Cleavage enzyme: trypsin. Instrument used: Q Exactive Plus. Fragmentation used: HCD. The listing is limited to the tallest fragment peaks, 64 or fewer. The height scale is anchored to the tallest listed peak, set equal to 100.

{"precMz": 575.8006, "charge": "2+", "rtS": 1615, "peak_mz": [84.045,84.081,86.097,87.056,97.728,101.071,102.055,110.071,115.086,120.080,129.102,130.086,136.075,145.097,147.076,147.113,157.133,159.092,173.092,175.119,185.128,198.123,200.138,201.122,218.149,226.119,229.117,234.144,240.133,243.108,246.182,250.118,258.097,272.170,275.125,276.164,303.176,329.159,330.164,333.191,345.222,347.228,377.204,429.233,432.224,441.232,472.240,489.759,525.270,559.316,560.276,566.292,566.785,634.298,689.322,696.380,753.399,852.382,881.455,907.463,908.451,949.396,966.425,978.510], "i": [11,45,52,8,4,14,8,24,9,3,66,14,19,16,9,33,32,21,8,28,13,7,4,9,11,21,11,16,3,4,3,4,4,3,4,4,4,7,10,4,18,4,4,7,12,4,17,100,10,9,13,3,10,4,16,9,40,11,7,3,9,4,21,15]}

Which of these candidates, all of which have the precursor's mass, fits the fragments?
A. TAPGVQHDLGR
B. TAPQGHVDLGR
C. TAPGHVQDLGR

TAPQGHVDLGR, labeled B.

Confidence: near certain, 99%
Labelled peaks: 84.045: Q-NH3 immonium | 86.097: L/I immonium | 101.071: Q immonium | 110.071: H immonium | 145.097: a2 | 173.092: b2 | 175.119: y1 | 345.222: y3 | 377.204: y7++ | 432.224: y8-H2O++ | 441.232: y8++ | 489.759: y9++ | 525.270: y10++ | 559.316: y5 | 696.380: y6 | 753.399: y7 | 881.455: y8 | 978.510: y9